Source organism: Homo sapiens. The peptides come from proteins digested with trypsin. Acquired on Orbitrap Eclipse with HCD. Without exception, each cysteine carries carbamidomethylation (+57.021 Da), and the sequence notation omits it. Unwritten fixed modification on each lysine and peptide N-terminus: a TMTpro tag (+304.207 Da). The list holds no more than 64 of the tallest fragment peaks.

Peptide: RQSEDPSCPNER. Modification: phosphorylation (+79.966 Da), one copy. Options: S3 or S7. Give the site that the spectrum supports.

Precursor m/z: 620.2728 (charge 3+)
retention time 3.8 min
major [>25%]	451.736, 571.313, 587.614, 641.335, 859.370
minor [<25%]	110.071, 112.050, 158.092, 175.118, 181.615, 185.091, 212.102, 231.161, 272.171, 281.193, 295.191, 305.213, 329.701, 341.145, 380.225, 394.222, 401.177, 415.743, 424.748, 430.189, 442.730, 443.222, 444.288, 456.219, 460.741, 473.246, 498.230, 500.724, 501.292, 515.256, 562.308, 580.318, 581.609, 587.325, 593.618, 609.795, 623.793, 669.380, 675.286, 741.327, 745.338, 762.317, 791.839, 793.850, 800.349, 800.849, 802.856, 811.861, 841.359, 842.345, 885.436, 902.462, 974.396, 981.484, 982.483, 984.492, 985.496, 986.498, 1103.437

Localization to S3 is in line with b5^2 at 500.724, y6 at 762.317 and y7 at 859.370; localization to S7 is not. The answer is S3, corresponding to RQS[Phospho]EDPSCPNER.

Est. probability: 99%
Identified fragments:
859.370,y7
451.736,b5-98^2
587.614,parent-98^3
175.118,y1
329.701,b3-98^2
500.724,b5^2
515.256,y4
394.222,b4-98^2
498.230,y4-17
762.317,y6
231.161,b1^2
841.359,y7-18
675.286,y5
842.345,y7-17
158.092,y1-17
341.145,internal PNE
401.177,y3-17
902.462,b5-98
974.396,y8
295.191,b2^2
212.102,internal PN
305.213,intact tag
430.189,y7^2
623.793,b8-98^2
1103.437,y9
185.091,internal PS